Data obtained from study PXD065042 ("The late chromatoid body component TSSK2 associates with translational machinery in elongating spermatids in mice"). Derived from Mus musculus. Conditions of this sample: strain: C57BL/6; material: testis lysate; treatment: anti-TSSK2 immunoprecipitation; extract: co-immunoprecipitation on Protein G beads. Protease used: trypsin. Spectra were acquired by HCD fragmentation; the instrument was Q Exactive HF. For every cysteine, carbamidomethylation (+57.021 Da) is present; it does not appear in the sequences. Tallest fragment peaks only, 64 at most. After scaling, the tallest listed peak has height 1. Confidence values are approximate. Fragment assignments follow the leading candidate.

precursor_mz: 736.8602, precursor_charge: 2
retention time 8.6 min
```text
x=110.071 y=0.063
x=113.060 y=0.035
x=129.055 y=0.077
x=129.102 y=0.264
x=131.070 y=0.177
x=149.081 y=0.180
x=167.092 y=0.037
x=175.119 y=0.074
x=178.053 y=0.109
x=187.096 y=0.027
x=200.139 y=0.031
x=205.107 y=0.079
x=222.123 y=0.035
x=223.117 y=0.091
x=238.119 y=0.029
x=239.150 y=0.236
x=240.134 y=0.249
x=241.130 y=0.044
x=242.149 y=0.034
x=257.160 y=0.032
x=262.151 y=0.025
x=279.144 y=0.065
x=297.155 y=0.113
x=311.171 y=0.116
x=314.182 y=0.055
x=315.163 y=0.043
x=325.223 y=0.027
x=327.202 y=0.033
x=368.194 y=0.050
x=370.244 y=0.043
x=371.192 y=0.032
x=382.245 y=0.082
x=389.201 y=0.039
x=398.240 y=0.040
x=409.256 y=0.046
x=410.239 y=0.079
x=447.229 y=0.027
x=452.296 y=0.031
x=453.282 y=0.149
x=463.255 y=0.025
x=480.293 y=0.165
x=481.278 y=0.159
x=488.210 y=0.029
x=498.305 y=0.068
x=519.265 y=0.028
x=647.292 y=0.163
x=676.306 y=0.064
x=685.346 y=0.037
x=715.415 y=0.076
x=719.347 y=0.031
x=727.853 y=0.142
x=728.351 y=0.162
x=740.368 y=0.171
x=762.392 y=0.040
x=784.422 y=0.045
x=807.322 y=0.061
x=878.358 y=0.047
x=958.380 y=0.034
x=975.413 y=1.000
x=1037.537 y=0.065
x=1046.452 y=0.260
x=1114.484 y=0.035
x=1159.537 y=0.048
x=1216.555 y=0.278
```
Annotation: y1 175.119, b2-H2O 239.150, b2-NH3 240.134, int. GLA 242.149, b2 257.160, b3-NH3 297.155, b3 314.182, int. KGLA 370.244, b4-H2O 409.256, b4-NH3 410.239, b5-H2O 480.293, b5-NH3 481.278, y8++ 488.210, b5 498.305, y5 647.292, parent-H2O++ 727.853, parent-NH3++ 728.351, y6 807.322, y7 878.358, y8-NH3 958.380, y8 975.413, y9 1046.452, y10 1159.537, y11 1216.555
Assignment: QKGLAPACPSCQR (firm)
Theoretical neutral mass: 1471.7024 Da
Matched intensity: 57%
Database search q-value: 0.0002
Source protein: Testis-specific serine kinase substrate (Tsks, O54887)
Protein positions: 474-486
Taxon: Mus musculus
Precursor neutral mass: 1471.706 Da